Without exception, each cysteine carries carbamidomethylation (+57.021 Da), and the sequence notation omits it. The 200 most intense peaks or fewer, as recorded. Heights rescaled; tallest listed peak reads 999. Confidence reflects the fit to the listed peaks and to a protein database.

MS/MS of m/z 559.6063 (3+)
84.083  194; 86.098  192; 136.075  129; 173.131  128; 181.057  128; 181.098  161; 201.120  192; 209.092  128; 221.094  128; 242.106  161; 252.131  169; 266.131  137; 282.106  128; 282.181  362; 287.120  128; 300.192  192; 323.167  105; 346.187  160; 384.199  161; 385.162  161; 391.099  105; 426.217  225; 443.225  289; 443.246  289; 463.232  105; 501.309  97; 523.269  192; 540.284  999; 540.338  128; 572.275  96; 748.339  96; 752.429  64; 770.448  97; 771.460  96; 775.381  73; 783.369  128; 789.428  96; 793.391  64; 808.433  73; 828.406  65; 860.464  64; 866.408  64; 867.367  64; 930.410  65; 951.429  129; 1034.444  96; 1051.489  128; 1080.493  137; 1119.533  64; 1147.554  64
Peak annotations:
imm. L/I	86.098
imm. Y	136.075
b3-H2O	282.181
b3	300.192
y3	346.187
y4-NH3	426.217
y5-NH3	523.269
y5	540.284
y7	783.369
y8-CH4SO	866.408
y8	930.410
y10-CH4SO	1051.489
b10-H2O	1119.533
Peptide call: VSLVYGQM(+15.99)NEPPGNR - 0.90
Molecular formula: C71H113N21O24S
Calculated monoisotopic mass: 1675.7988 Da
Share of listed intensity explained: 39%
Cleavages seen: 5 of 14
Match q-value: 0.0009
Neutral mass: 1675.797 Da

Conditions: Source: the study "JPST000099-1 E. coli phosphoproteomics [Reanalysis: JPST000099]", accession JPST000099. The material is from Escherichia coli. The sample: extract: phosphopeptide enrichment. The proteins had been digested by trypsin. MS used: TripleTOF 5600.